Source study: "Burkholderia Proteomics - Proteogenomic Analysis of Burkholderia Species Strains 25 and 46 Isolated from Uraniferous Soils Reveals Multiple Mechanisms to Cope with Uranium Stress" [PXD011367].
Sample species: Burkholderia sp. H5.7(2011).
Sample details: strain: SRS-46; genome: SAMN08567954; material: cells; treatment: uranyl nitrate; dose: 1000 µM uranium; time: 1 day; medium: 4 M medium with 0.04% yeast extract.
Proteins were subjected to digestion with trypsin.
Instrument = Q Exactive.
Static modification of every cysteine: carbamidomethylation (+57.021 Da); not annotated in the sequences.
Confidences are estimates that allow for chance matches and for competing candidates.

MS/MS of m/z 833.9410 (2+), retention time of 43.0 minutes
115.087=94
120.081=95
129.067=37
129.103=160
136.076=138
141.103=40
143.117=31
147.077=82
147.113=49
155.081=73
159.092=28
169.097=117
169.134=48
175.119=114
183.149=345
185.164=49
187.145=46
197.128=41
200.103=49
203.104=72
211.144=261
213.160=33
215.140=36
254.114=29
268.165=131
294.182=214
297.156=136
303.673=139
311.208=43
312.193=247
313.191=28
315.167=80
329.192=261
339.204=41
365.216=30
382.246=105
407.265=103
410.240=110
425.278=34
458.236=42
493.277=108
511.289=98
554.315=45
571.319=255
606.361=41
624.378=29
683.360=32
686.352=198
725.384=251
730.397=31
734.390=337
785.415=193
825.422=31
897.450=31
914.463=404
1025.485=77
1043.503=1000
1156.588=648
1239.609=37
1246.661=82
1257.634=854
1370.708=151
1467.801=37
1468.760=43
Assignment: AGAPLTIEEVDLEGPR
Probability correct: 99%
Other candidates: none
PTMs: none
Formula: C72H119N19O26
Explained intensity: 80%
Bonds covered: 13 of 15
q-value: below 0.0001
Observed mass: 1665.867 Da
Residues whose order the peaks leave open: A1-G2, G14-P15
Assigned peaks: b(2)+ = 129.067; int. AP-CO = 141.103; int. GP = 155.081; int. AP = 169.097; y(1)+ = 175.119; int. PL-CO = 183.149; int. LT-CO = 187.145; int. LT-H2O = 197.128; b(3)+ = 200.103; int. PL = 211.144; int. LT = 215.140; int. PLT-H2O = 294.182; b(4)+ = 297.156; int. PLT = 312.193; y(3)+ = 329.192; int. GAPL = 339.204; a(5)+ = 382.246; b(5)+ = 410.240; int. PLTI = 425.278; y(4)+ = 458.236; b(6)-H2O+ = 493.277; b(6)+ = 511.289; y(5)+ = 571.319; b(7)-H2O+ = 606.361; b(7)+ = 624.378; int. PLTIEE = 683.360; y(6)+ = 686.352; y(13)-H2O++ = 725.384; y(13)++ = 734.390; y(7)+ = 785.415; prec-NH3++ = 825.422; y(8)+ = 914.463; y(9)-H2O+ = 1025.485; y(9)+ = 1043.503; y(10)+ = 1156.588; y(11)+ = 1257.634; y(12)+ = 1370.708